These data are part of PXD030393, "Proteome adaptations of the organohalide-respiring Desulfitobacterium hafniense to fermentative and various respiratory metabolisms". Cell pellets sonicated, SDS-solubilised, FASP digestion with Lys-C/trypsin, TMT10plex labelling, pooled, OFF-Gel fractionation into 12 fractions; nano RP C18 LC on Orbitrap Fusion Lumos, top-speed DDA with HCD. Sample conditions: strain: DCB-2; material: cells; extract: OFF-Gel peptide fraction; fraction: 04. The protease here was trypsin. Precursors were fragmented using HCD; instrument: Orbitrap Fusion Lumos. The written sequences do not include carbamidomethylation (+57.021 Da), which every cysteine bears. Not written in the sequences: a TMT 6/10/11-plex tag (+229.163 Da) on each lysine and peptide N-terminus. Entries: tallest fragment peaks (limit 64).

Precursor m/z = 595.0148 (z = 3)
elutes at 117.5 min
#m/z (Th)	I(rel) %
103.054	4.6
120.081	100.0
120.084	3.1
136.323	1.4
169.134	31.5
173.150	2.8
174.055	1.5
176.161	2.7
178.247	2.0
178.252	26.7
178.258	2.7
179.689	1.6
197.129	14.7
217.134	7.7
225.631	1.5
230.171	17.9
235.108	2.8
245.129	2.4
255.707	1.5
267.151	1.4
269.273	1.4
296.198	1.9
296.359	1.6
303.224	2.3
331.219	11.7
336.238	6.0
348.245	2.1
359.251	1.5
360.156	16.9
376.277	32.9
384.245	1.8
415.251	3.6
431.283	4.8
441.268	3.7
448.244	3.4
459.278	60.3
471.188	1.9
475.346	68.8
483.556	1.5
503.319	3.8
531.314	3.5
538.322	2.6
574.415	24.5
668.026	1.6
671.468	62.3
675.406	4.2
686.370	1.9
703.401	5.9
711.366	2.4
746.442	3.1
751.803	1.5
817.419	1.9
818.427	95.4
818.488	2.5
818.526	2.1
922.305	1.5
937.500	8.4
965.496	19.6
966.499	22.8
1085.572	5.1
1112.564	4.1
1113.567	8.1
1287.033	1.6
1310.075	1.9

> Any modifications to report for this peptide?
No, there is none to report.

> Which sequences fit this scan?
1. TQPFDFFPVVK (high, 99%)

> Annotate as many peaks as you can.
120.081 = immonium F, 169.134 = PV-CO internal, 197.129 = PV internal, 217.134 = PF-CO internal, 230.171 = intact tag, 245.129 = PF internal, 296.198 = PVV internal, 303.224 = a1, 331.219 = b1, 336.238 = y4++, 359.251 = y1-NH3, 360.156 = PFD internal, 376.277 = y1, 431.283 = a2, 441.268 = b2-H2O, 459.278 = b2, 475.346 = y2, 538.322 = b3-H2O, 574.415 = y3, 671.468 = y4, 675.406 = a4, 686.370 = b4-NH3, 703.401 = b4, 818.427 = b5, 937.500 = a6, 965.496 = b6, 966.499 = b6 13C, 1112.564 = b7

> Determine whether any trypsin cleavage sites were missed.
There are none.

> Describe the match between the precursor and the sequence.
Calc. m/z 595.0113, error +5.8 ppm.

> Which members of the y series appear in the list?
y1, y2, y3 and y4.